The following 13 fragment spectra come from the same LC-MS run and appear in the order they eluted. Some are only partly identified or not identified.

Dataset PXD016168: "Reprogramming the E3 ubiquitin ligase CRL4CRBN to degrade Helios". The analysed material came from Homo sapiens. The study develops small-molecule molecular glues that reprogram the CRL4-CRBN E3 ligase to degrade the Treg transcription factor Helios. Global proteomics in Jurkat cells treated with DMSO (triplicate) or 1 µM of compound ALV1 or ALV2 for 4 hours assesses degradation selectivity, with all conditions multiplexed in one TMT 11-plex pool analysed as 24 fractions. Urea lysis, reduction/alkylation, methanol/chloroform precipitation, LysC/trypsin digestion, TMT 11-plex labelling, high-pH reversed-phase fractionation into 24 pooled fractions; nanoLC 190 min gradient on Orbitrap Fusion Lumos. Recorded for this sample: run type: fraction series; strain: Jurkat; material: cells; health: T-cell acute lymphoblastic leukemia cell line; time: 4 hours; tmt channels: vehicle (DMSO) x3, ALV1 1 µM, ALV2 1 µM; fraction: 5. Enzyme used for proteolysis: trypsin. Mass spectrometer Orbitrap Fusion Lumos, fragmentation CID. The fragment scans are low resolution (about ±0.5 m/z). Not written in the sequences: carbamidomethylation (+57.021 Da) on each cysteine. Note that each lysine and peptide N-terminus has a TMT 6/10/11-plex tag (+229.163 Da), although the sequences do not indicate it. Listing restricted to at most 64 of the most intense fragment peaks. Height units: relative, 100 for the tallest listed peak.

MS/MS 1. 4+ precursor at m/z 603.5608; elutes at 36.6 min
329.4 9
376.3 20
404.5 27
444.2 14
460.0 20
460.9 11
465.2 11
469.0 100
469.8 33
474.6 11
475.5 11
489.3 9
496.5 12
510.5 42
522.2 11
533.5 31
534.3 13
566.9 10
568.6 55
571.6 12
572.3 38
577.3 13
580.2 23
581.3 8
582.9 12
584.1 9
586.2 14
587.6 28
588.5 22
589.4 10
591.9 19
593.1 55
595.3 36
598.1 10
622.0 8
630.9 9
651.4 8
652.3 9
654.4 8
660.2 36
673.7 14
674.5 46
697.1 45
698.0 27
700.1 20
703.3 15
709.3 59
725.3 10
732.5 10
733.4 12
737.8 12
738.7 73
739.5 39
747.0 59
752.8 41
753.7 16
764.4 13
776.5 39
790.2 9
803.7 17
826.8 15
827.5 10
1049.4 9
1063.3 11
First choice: RGPGYTSAPTEEERESFLR, low
Measured neutral mass: 2410.214 Da
Interpreted peaks: 404.5 [y6 2+]; 469.0 [y7 2+]; 510.5 [b8 2+]; 522.2 [y4]; 533.5 [y8 2+]; 598.1 [y9 2+]; 651.4 [y5]; 697.1 [y11 2+]; 738.7 [b12 2+]

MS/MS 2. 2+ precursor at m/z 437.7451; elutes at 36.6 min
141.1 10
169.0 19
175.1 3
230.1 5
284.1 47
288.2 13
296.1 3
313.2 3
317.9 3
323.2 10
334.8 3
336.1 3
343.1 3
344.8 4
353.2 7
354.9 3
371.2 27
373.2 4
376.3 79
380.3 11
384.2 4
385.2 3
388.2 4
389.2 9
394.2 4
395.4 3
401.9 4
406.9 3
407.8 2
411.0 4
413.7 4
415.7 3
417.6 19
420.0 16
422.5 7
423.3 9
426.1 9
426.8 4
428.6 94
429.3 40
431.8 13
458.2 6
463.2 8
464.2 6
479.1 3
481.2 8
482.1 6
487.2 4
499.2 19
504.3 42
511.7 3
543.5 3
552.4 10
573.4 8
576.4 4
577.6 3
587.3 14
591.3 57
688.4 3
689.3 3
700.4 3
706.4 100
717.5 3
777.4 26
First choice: unidentified
Measured neutral mass: 873.476 Da

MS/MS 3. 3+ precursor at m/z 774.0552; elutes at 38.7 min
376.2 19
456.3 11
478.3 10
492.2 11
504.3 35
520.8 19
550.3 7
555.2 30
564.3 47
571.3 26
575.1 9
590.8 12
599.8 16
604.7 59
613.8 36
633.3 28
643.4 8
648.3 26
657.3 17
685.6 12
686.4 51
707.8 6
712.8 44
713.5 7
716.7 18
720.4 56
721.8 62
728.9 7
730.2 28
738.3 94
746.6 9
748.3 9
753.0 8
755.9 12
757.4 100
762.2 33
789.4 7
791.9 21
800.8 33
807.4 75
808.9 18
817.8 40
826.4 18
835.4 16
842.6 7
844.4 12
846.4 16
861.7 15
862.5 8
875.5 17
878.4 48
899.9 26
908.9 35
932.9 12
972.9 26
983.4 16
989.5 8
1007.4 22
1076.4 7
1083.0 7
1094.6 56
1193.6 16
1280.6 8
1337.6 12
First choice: no confident match
Measured neutral mass: 2319.144 Da

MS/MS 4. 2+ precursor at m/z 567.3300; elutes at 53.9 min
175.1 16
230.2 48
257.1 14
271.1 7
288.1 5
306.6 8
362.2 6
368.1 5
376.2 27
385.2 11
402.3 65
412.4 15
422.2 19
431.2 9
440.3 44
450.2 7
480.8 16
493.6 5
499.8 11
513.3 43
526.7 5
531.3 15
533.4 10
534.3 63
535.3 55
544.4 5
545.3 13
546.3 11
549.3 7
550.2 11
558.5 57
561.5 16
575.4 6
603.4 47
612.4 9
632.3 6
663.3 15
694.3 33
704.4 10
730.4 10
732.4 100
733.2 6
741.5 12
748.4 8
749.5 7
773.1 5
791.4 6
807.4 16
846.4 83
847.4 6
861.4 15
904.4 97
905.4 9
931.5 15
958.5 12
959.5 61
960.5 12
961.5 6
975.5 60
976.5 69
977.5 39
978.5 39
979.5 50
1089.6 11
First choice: PLYENLR, high
Molecular formula: C49[13C]4H85N12[15N]O14; Error: +1.0 ppm; Measured neutral mass: 1132.645 Da
Interpreted peaks: 175.1 [y1]; 257.1 [y4-H2O 2+]; 271.1 [y2-NH3]; 288.1 [y2]; 385.2 [y3-NH3]; 402.3 [y3]; 412.4 [a2]; 422.2 [b2-H2O]; 440.3 [b2]; 531.3 [y4]; 558.5 [p-H2O 2+]; 575.4 [a3]; 603.4 [b3]; 694.3 [y5]; 704.4 [a4]; 732.4 [b4]; 807.4 [y6]; 846.4 [b5]; 847.4 [b5 iso1]; 931.5 [a6]; 959.5 [b6]; 960.5 [b6 iso1]

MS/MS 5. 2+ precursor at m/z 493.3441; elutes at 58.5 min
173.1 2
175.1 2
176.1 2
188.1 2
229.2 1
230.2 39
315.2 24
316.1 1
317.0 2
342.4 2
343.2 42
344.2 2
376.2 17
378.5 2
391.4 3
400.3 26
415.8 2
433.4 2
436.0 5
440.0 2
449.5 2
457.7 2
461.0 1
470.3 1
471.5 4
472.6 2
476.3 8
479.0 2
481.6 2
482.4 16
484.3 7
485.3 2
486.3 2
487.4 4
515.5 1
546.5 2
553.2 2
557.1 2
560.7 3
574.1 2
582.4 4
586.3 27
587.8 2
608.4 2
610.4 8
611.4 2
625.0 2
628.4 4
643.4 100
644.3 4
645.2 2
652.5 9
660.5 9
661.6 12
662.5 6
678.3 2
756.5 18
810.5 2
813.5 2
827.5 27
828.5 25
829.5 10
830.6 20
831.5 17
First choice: unidentified
Measured neutral mass: 984.674 Da

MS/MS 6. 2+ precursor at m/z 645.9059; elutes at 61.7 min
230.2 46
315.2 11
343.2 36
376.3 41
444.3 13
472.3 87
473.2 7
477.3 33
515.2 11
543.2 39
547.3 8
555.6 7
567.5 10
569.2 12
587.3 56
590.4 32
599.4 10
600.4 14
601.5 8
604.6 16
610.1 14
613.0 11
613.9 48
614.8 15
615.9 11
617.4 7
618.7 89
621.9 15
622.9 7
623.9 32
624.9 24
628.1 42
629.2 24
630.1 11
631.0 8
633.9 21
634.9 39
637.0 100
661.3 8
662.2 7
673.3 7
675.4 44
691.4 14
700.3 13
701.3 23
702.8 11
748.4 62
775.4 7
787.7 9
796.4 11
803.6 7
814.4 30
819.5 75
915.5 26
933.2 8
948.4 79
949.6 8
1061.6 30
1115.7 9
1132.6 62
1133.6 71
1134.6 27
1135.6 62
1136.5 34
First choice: LEAGTLTK, very high
Molecular formula: C52[13C]8H105N11[15N]2O17; Error: +0.9 ppm; Measured neutral mass: 1289.797 Da
Interpreted peaks: 315.2 [a1]; 343.2 [b1]; 376.3 [y1]; 444.3 [a2]; 472.3 [b2]; 473.2 [b2 iso1]; 477.3 [y2]; 515.2 [a3]; 543.2 [b3]; 590.4 [y3]; 600.4 [b4]; 637.0 [p-H2O 2+]; 691.4 [y4]; 701.3 [b5]; 748.4 [y5]; 796.4 [b6-H2O]; 814.4 [b6]; 819.5 [y6]; 915.5 [b7]; 948.4 [y7]; 949.6 [y7 iso1]

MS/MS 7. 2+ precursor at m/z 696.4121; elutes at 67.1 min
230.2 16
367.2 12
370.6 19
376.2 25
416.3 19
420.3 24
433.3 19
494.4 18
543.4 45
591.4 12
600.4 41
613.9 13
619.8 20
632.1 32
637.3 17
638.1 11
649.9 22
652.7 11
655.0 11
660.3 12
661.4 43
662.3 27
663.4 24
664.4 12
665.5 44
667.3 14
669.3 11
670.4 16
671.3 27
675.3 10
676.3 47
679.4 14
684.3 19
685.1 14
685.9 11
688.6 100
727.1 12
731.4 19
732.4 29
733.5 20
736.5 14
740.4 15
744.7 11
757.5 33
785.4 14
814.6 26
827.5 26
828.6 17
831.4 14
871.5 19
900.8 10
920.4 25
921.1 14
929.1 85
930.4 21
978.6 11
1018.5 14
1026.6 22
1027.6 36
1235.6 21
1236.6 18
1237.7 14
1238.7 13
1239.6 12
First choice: unidentified
Measured neutral mass: 1390.810 Da

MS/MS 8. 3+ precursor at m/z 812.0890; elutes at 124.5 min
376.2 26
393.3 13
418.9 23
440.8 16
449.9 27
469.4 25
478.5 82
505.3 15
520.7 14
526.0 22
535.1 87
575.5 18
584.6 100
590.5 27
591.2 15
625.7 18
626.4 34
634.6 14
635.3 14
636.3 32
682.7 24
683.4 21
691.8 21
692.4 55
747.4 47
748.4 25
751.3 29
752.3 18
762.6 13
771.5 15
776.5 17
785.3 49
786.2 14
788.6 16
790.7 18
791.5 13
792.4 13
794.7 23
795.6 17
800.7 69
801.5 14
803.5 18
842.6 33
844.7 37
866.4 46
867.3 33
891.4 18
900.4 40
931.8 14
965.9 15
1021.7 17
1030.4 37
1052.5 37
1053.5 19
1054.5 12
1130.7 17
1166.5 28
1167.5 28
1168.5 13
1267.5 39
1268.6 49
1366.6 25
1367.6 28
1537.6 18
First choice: unknown
Measured neutral mass: 2433.245 Da

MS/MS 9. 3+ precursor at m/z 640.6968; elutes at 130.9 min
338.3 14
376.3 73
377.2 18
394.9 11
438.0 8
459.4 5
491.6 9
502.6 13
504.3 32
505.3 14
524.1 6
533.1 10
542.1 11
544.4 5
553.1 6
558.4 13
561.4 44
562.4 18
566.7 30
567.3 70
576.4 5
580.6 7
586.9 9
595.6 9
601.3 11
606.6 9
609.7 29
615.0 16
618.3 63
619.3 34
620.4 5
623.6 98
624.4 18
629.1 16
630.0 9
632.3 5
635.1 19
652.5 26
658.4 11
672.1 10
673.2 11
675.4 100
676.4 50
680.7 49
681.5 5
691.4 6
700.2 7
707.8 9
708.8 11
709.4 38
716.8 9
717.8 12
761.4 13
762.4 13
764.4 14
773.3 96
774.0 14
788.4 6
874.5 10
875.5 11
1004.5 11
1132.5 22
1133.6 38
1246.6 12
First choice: unassigned
Measured neutral mass: 1919.069 Da

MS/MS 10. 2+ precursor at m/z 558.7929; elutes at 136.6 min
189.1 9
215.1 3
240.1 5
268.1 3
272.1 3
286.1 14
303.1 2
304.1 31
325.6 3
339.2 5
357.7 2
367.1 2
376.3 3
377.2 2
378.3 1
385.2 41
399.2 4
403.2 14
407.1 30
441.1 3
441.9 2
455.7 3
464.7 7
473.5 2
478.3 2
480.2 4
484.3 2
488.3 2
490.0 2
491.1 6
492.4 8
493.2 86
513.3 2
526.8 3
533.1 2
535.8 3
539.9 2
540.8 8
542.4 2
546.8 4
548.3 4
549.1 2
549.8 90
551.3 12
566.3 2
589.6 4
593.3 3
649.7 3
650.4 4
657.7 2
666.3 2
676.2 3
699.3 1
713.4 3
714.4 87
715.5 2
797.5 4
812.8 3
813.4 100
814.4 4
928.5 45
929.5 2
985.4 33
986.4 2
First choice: no confident match
Measured neutral mass: 1115.571 Da

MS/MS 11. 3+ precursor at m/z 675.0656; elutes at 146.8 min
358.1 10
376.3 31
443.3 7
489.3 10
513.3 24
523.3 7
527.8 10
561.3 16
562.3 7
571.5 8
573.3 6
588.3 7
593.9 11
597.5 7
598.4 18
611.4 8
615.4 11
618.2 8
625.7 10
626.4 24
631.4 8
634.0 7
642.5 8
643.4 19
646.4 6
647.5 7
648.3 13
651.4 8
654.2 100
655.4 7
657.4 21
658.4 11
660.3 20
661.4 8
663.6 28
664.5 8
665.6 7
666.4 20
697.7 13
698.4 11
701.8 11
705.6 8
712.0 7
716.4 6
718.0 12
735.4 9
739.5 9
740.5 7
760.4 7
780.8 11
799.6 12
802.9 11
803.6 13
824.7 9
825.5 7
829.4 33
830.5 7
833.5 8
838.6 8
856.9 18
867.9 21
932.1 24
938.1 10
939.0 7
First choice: unassigned
Measured neutral mass: 2022.175 Da

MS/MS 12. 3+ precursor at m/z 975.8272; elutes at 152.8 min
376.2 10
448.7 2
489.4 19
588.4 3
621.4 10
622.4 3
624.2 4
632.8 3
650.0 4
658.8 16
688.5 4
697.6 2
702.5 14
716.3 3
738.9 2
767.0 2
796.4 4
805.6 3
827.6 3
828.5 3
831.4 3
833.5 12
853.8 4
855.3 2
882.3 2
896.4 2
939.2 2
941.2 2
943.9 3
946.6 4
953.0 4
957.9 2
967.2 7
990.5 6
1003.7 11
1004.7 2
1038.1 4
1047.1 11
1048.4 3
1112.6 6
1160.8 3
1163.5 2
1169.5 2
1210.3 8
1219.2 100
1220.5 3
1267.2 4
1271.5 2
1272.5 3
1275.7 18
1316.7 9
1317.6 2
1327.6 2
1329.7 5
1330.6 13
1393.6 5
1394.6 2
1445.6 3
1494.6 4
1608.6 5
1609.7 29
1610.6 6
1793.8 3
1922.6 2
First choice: no reliable match
Measured neutral mass: 2924.460 Da

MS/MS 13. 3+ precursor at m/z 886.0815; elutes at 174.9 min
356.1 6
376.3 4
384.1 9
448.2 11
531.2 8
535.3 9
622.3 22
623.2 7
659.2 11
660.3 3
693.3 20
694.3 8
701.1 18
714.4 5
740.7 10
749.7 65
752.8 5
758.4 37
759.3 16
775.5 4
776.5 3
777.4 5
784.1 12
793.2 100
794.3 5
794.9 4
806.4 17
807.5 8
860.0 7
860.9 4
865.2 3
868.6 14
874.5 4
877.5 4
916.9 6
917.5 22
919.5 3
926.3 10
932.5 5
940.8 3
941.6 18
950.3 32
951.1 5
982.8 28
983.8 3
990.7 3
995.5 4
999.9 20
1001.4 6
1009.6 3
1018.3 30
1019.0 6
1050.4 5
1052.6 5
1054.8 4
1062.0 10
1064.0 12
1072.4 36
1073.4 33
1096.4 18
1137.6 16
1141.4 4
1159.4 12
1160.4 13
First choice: not identified
Measured neutral mass: 2655.223 Da